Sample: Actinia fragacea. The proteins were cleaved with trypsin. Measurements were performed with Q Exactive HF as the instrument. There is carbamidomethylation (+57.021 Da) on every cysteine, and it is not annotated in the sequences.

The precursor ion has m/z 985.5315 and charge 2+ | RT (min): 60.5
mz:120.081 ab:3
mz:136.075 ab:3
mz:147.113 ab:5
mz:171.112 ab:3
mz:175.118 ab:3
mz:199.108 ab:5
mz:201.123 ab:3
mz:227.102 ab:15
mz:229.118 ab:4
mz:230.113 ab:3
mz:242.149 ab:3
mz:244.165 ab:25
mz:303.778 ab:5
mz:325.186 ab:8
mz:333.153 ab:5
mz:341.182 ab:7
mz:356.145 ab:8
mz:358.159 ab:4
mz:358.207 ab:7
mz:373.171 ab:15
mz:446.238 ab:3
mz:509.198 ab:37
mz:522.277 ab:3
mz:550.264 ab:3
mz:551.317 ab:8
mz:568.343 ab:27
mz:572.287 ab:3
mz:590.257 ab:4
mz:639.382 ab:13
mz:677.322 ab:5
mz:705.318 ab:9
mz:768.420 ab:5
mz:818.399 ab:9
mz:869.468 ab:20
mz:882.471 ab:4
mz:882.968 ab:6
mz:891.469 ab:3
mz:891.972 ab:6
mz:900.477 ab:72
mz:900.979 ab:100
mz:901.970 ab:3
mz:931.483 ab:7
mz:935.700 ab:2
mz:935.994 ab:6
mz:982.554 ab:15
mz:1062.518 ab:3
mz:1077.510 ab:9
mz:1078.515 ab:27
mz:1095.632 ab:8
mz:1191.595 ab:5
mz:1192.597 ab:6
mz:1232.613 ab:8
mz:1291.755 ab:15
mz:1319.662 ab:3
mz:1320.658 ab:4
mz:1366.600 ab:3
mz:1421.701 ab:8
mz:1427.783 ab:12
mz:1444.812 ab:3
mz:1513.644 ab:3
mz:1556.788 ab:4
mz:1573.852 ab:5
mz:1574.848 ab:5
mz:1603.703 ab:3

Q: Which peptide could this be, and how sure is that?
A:
1. TAPEEHPILLTEAPLNPK (near certain, 99%)

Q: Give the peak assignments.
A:
  147.113 y1
  242.149 a3
  244.165 y2
  325.186 internal PLN
  341.182 y3-NH3
  356.145 internal PEE
  358.207 y3
  551.317 y5-NH3
  568.343 y5
  590.257 internal PEEHP
  639.382 y6
  768.420 y7
  869.468 y8
  982.554 y9
  1095.632 y10

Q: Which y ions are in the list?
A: y1, y2, y3, y5, y6, y7, y8, y9 and y10.

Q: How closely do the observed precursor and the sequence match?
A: theoretical_mz=985.5333; error=-1.8 ppm.